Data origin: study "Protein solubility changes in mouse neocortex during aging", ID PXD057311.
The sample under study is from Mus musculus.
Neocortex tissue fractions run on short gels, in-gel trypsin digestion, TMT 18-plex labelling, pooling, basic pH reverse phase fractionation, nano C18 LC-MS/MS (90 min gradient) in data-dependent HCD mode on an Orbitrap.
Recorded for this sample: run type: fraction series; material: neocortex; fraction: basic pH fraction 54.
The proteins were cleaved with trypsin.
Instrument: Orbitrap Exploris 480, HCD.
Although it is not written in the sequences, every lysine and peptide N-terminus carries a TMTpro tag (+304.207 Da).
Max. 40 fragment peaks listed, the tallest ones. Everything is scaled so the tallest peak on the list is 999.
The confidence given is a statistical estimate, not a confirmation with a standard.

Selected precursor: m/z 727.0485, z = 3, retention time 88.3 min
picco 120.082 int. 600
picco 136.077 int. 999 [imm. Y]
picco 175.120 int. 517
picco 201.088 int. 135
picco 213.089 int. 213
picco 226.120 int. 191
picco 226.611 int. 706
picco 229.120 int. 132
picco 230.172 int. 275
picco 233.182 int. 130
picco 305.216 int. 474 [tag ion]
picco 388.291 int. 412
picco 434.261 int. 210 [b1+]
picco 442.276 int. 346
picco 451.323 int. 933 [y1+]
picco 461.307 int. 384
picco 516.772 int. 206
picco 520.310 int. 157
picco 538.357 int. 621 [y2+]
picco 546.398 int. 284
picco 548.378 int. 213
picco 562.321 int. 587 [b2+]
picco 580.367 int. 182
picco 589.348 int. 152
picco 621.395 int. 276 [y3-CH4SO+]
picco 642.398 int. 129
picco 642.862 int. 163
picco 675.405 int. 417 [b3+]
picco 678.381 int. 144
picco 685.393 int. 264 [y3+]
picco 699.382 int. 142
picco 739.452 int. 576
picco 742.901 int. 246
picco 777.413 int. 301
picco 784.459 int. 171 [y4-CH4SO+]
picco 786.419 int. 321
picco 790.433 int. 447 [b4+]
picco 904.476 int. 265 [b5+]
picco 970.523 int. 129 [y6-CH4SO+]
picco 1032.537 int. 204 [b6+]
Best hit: EQLDNQLDAYM[Oxidation]SK 99%
Chemical formula: C81[13C]14H153N19[15N]4O32S; Intensity explained: 45%; From protein: Chromatin target of PRMT1 protein (Chtop, Q9CY57); Protein positions: 215-227; Organism: Mus musculus; Precursor neutral mass: 2178.124 Da; Stretches of unproven order: L7-Y10